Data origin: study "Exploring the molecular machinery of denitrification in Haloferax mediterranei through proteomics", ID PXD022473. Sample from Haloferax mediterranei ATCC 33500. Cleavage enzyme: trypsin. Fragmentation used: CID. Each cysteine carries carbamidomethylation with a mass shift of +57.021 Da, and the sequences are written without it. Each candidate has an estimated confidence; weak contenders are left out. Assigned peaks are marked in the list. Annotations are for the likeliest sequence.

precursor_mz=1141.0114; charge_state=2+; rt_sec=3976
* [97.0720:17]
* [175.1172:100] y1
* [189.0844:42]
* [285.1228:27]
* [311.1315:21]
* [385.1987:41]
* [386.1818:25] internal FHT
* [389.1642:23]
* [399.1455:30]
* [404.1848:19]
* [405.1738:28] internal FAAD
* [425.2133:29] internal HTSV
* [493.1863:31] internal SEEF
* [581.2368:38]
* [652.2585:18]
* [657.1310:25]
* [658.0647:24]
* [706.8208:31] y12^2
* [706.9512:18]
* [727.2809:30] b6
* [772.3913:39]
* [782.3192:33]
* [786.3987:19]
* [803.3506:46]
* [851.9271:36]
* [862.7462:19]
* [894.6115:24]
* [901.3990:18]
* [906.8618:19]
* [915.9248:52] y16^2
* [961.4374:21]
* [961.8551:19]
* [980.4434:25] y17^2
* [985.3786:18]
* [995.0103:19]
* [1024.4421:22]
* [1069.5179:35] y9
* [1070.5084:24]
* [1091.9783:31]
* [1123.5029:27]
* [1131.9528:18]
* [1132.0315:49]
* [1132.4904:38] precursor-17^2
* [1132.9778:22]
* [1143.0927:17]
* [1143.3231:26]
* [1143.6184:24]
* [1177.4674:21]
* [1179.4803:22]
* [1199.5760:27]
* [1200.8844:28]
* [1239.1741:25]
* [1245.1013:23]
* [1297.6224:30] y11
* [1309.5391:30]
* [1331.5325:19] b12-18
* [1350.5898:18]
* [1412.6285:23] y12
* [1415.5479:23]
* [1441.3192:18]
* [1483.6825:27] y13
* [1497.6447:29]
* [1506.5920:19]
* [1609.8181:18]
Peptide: AYSEEFAADVEHFHTSVADR (confidence 90%)
Modifications: none
Formula: C100H141N27O35
Calculated mass: 2280.0083 Da
Share of listed intensity explained: 30%
Bond coverage: 8 of 19
Species: Haloferax mediterranei
Observed mass: 2280.008 Da